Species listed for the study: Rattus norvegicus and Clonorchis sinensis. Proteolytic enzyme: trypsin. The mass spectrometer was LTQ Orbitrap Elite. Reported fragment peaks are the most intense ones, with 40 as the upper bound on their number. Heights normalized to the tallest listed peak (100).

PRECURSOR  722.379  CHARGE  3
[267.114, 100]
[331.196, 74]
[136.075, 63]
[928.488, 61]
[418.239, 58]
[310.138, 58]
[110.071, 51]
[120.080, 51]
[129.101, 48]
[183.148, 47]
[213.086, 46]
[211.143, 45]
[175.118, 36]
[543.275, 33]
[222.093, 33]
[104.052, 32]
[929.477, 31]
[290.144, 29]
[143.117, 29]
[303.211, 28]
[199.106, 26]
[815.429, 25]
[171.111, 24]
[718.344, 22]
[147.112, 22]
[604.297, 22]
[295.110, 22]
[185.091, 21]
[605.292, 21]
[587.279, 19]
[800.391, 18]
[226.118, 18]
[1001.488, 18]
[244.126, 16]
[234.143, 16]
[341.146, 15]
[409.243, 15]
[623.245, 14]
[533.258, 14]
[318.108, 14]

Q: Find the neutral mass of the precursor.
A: 2164.115 Da, from (m/z − 1.00728) × 3.

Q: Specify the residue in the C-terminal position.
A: Lysine, symbol K.

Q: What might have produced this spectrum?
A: KDYPTPLIPPDPLNADDRK
How sure: 99%

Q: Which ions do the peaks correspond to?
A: 129.101 y1-H2O | 136.075 immonium Y | 147.112 y1 | 226.118 b2-H2O | 244.126 b2 | 303.211 y2 | 310.138 internal-PPD | 409.243 internal-PTPL | 418.239 y3 | 533.258 y4 | 587.279 b5-H2O | 604.297 y5 | 605.292 b5 | 718.344 y6 | 815.429 b7 | 928.488 y8 | 1001.488 b18-NH3^2